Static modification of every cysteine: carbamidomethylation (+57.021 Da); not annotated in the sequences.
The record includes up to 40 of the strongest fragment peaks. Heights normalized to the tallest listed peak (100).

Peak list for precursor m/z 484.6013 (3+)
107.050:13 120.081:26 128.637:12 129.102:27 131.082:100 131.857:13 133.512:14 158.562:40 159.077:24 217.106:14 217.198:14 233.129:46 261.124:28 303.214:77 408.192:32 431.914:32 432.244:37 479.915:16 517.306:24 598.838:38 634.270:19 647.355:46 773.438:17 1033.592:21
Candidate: SAPYFLEILDKR
Est. probability: 90%
Mods: none; Calculated monoisotopic mass: 1450.7820 Da; Error: +0.0 ppm; Explained intensity: 70%; Cleavages seen: 5 of 11; Source protein: Sugar phosphatase YidA (yidA, P0A8Y5); Location: 183-194; Species: Escherichia coli; Precursor neutral mass: 1450.782 Da
Fragment matches:
| m/z | ion |
|---|---|
| 131.082 | a2 |
| 303.214 | y2 |
| 233.129 | PY-CO internal |
| 647.355 | y10(2+) |
| 598.838 | y9(2+) |
| 408.192 | PYF internal |
| 431.914 | y10(3+) |
| 261.124 | PY internal |
| 120.081 | imm. F |
| 159.077 | b2 |
| 517.306 | y8(2+) |
| 1033.592 | y8 |
| 773.438 | y6 |

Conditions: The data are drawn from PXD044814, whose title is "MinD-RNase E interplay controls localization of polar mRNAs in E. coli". Sample origin: Escherichia coli. Digested with trypsin. Instrument | Q Exactive Plus. The software merged each recognised isotope cluster into one peak at charge 1.